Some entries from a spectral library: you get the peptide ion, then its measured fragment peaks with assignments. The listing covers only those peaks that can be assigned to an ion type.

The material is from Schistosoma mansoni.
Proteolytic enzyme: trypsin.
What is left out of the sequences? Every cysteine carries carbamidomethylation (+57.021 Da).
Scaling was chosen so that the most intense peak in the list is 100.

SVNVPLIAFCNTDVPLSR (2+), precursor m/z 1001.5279
159.113|22 a2, 175.119|3 y1, 183.150|16 int(PL-CO), 186.124|16 int(VN-CO), 187.108|24 b2, 211.145|35 int(PL),
214.119|3 int(VN), 298.177|6 int(PLS), 301.151|52 b3, 324.229|6 int(PLI), 472.290|23 y4, 571.358|36 y5,
1061.510|18 y9, 1208.573|32 y10, 1279.604|79 y11, 1392.687|34 y12, 1602.832|100 y14
Reliability: almost certain, 99%

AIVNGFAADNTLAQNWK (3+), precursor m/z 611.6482
130.086|7 y1-NH3, 147.113|14 y1, 157.134|77 a2, 185.129|47 b2, 271.141|8 int(VNG), 276.135|9 int(GFA),
314.146|8 int(AQN), 319.140|15 int(NGF), 333.192|14 y2, 430.210|6 y3-NH3, 447.236|18 y3, 558.270|11 y4-NH3,
575.294|14 y4, 629.302|5 y5-NH3, 646.332|100 y5, 759.416|46 y6, 974.504|5 y8, 1143.547|6 y10-NH3,
1213.600|7 y11-H2O, 1214.573|5 y11-NH3
Reliability: almost certain, 99%